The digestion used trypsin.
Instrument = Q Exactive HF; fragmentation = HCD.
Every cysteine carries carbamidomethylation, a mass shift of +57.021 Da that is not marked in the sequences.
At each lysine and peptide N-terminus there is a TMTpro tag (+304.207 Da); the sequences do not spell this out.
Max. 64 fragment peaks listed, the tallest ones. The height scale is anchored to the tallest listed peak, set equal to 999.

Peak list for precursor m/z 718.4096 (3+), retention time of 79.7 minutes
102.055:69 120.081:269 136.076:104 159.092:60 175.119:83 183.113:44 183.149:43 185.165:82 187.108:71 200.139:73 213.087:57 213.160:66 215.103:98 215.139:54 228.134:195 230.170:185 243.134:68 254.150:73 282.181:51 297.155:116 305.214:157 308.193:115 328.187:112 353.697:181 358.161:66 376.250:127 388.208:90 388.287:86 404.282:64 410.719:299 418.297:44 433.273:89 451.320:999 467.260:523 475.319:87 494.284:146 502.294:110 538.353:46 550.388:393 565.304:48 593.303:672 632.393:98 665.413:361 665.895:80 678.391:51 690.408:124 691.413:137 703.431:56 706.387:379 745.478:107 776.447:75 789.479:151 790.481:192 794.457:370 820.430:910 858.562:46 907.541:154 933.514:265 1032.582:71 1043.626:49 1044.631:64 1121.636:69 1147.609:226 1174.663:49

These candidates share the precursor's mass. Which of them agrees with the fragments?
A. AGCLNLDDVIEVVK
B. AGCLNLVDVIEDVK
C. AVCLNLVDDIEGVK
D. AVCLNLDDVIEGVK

B, which is AGCLNLVDVIEDVK. Matched b and y ions per candidate: 8 for A, 14 for B, 4 for C and 4 for D.

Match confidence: 99%
Fragment matches:
451.320 → y1
550.388 → y2
665.413 → y3
794.457 → y4
907.541 → y5
1121.636 → y7
376.250 → b1
433.273 → b2
593.303 → b3
706.387 → b4
820.430 → b5
933.514 → b6
1032.582 → b7
1147.609 → b8
776.447 → y4-H2O
565.304 → a3
678.391 → a4
185.165 → internal LV-CO
187.108 → internal VD-CO
200.139 → internal LN-CO
213.160 → internal LV
215.103 → internal VD
215.139 → internal IE-CO
228.134 → internal LN
243.134 → internal IE
328.187 → internal LVD
358.161 → internal IED
102.055 → immonium E
305.214 → whole tag